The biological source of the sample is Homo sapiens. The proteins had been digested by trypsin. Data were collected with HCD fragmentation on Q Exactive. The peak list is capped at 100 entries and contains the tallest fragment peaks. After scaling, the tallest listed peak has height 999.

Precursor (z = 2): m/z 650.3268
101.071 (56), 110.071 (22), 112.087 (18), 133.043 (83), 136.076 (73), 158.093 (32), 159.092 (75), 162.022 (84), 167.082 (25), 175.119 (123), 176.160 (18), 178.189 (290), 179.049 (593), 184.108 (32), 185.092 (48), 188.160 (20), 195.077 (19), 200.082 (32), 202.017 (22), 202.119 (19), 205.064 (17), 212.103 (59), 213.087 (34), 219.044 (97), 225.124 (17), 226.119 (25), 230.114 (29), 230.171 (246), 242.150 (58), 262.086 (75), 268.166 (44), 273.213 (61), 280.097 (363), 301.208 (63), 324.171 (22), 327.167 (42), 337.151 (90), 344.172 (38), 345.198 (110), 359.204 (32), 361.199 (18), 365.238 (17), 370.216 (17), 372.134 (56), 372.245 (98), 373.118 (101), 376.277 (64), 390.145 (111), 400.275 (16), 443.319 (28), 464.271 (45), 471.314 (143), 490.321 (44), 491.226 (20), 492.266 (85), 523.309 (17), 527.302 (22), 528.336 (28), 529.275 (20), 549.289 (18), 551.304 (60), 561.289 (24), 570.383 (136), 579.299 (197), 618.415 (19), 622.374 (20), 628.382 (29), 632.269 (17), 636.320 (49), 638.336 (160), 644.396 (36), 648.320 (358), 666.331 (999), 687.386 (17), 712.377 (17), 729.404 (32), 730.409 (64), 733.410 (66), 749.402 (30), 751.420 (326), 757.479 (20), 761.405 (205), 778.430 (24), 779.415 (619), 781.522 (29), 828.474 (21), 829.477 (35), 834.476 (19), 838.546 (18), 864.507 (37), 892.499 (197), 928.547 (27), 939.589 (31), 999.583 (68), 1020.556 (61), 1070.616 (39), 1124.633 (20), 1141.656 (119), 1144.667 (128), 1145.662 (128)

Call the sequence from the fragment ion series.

The precursor sits at m/z 650.3268 with charge 2+, so the neutral mass is 1298.639 Da.

b series | from N-terminus | start H+ (1.007):
b1 345.198: +344.191 = D with the terminal +229.16
b2 492.266: +147.068 = F
b3 579.299: +87.033 = S
b4 666.331: +87.032 = S
b5 779.415: +113.084 = L/I
b6 892.499: +113.084 = L/I
b7 1020.556: +128.057 = Q
Step from the last b ion to MH+ less water: 261.08 = a gap that could be C(+57.02) + T, or M(+15.99) + N

The steps fix [TMT6plex]-DFSSLLQ(261.08 Da), where a mass stands for residues that they leave open. Read L as L or I.

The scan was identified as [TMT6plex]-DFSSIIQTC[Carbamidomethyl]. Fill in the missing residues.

- TC[Carbamidomethyl]: calculated 261.078, observed 261.08
Its calculated mass is 1298.638 Da, and the precursor gives 1298.639.

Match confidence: confident, 99%
Ion assignments: 101.071 Q immonium, 133.043 C(cam) immonium, 179.049 y1, 202.119 QT-28 internal, 212.103 QT-18 internal, 230.114 QT internal, 230.171 intact tag, 242.150 IQ internal, 262.086 y2-18, 280.097 y2, 345.198 b1, 390.145 y3-18, 464.271 a2, 492.266 b2, 551.304 a3, 561.289 b3-18, 579.299 b3, 638.336 a4, 648.320 b4-18, 666.331 b4, 751.420 a5, 761.405 b5-18, 779.415 b5, 864.507 a6, 892.499 b6, 1020.556 b7